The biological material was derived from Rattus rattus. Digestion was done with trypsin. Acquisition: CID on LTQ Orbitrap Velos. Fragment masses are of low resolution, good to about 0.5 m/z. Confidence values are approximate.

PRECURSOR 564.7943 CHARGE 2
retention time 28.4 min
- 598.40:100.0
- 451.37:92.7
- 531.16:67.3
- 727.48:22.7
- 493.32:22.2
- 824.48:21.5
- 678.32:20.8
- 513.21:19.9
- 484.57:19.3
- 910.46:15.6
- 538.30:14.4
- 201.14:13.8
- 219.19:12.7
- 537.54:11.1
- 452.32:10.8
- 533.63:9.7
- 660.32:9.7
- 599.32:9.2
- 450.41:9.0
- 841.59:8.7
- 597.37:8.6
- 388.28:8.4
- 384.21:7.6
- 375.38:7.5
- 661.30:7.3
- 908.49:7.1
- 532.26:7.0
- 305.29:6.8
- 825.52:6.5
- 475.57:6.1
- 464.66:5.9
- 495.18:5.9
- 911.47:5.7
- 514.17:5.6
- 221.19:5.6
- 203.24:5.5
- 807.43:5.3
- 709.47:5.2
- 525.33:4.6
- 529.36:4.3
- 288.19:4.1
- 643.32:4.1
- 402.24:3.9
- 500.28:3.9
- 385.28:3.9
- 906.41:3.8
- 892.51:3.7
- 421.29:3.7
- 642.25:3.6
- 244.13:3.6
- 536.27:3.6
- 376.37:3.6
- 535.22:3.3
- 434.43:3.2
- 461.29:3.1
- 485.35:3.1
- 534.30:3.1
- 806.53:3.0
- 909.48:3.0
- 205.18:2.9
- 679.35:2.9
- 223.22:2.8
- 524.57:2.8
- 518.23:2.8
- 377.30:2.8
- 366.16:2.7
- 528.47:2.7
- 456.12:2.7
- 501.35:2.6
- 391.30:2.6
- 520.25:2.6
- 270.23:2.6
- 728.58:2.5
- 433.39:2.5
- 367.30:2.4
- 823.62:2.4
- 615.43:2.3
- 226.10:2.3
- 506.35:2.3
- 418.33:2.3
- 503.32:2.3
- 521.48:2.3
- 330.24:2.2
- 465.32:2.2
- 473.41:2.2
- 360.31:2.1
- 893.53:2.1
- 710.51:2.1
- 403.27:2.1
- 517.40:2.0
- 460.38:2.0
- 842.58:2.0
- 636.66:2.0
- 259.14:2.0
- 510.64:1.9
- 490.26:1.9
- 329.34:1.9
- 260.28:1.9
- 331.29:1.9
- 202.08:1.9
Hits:
1) [Acetyl]-TGSNEFK[iTRAQ8plex], 0.99
Modifications: acetylation on the N-terminus and an iTRAQ 8-plex tag on K7; Molecular formula: C42[13C]7H77N12[15N]O17; Precursor error: -2.2 ppm; Matched intensity: 60%; Precursor neutral mass: 1127.574 Da; Order not shown by the fragments: none
Fragment annotation: 201.14 b2+, 270.23 b3-H2O+, 288.19 b3+, 384.21 b4-H2O+, 402.24 b4+, 433.39 y1-H2O+, 451.37 y1+, 452.32 y1+ iso1, 493.32 y6++, 513.21 b5-H2O+, 531.16 b5+, 532.26 b5+ iso1, 598.40 y2+, 599.32 y2+ iso1, 660.32 b6-H2O+, 678.32 b6+, 679.35 b6+ iso1, 709.47 y3-H2O+, 727.48 y3+, 728.58 y3+ iso1, 824.48 y4-NH3+, 825.52 y4-NH3+ iso1, 841.59 y4+, 842.58 y4+ iso1, 910.46 y5-H2O+